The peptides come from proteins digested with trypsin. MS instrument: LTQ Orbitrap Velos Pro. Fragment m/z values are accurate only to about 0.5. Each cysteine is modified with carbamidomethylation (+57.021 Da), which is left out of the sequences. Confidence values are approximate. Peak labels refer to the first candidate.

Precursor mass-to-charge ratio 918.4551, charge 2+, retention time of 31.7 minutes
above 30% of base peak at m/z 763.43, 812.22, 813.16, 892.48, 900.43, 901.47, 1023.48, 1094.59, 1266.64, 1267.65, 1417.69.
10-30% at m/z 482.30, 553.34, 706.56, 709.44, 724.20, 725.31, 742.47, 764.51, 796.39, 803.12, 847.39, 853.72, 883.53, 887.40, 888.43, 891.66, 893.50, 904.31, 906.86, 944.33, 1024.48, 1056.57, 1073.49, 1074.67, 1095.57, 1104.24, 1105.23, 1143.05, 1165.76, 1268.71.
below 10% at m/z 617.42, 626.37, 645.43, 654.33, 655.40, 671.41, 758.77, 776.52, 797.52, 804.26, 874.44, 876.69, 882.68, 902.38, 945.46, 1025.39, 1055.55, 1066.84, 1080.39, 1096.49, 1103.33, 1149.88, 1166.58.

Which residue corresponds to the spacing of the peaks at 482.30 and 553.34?
A residue mass of 71.04, that of alanine (A), matches the observed gap of 71.04.

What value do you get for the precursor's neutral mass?
1834.896 Da. Working: subtract the proton mass 1.00728 from the m/z, then multiply by 2.

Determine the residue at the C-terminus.
Residue: arginine (R).

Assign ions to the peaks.
763.43 (y(7)); 892.48 (y(8)); 1094.59 (y(10)); 1266.64 (y(12)); 1023.48 (y(9)); 1267.65 (y(12)+i); 1073.49 (b(11)); 1095.57 (y(10)+i); 1024.48 (y(9)+i); 553.34 (y(5)); 893.50 (y(8)+i); 764.51 (y(7)+i); 796.39 (b(9)-17); 742.47 (b(8)); 482.30 (y(4)); 1074.67 (b(11)+i); 944.33 (b(10)); 725.31 (b(8)-17); 1056.57 (b(11)-17); 797.52 (b(9)-17+i); 654.33 (b(7)-17); 1055.55 (b(11)-18); 671.41 (b(7)); 945.46 (b(10)+i)

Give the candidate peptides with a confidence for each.
AVADNVTAAMEPIAGYSR (99%)

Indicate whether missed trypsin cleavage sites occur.
No site was missed.

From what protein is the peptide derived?
Penicillin-binding protein 1A (ponA1, P71707), residues 651 to 668.